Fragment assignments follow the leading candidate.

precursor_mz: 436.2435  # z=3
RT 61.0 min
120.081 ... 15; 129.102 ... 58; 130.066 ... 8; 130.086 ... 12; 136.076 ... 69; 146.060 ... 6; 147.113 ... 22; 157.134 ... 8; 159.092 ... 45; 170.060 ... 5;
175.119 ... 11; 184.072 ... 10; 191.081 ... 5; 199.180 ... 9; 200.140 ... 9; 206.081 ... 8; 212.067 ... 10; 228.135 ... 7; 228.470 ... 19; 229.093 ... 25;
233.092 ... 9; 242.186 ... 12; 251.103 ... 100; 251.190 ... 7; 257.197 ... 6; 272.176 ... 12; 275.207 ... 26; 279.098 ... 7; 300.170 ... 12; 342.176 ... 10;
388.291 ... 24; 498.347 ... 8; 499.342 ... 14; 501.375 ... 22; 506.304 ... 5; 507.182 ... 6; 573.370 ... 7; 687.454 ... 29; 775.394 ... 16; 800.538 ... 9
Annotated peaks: 147.11: y_1+ +K, 275.21: y_2+ +K, 388.29: y_3+ +I, 501.38: y_4+ +I, 251.19: y_4++, 687.45: y_5+ +W, 800.54: y_6+ +L, 279.10: b_2+ +DY, 507.18: b_4+ +NN, 129.10: y_1-H2O+, 130.09: y_1-NH3+, 257.20: y_2-H2O+, 506.30: y_8-NH3++, 251.10: a_2+, 200.14: internal NL-CO, 228.14: internal NL, 229.09: internal NN, 242.19: internal IK, 272.18: internal LW-CO, 300.17: internal LW, 342.18: internal NNL, 136.08: imm Y, 159.09: imm W
Proposed peptides: {"DYNNLWIIKK": "99%"}
Mods: none; Theoretical neutral mass: 1305.7081 Da; Precursor error: +0.4 ppm; Explained intensity: 76%; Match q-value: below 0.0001; Source protein: Protein O-mannosyl-transferase 2 (POMT2, Q9UKY4); Position in protein: 380-389; Species: Homo sapiens; Residues whose order the peaks leave open: D1-Y2

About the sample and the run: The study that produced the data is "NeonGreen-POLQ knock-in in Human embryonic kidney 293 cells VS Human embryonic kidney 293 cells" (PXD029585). This one is from Homo sapiens. Recorded for this sample: strain: HEK-293T; material: nuclear extract; extract: mNeonGreen-Trap immunoprecipitation. Proteolytic enzyme: trypsin. For these measurements the instrument was Orbitrap Exploris 480 and fragmentation was done by HCD.